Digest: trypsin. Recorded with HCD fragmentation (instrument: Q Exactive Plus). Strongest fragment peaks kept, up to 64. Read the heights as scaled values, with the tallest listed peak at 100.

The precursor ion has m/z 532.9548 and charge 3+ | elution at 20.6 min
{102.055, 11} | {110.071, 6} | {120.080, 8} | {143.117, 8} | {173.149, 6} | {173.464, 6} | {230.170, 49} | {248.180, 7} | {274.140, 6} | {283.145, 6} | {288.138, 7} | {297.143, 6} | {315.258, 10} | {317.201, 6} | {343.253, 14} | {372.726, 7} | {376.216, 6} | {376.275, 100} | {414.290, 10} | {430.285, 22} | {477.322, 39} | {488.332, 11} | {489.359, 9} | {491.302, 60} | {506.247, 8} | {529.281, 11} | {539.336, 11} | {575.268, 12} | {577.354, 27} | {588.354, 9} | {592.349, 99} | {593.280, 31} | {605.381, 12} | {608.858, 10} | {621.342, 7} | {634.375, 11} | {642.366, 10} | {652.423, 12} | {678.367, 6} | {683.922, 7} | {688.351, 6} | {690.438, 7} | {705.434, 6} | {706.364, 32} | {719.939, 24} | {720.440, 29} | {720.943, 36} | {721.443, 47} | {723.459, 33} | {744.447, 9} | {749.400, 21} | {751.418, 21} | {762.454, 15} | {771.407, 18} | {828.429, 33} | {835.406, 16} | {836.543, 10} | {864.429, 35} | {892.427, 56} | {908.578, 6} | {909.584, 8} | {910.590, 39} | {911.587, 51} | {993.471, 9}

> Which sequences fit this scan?
(+229.16)-M(+15.99)ESLEGLTDK(+229.16)
Estimated probability: 99%

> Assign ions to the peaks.
y1 376.28, y2 491.30, y3 592.35, y4 705.43, y5 762.45, b2 506.25, b3 593.28, b4 706.36, b5 835.41, b6 892.43, y5-H2O 744.45, y5-H2O^2+ 372.73, b3-CH4SO 529.28, b3-H2O 575.27, b4-CH4SO 642.37, b4-H2O 688.35, b5-CH4SO 771.41, b6-CH4SO 828.43, a4 678.37, immonium E 102.06, whole tag 230.17
Probably mixed in: (+229.16)-SIFGDDEQTK(+229.16) (3+), giving b2 430.29, y2 477.32, b3 577.35, y3 605.38, b4 634.38, b5 749.40, b6 864.43, b7 993.47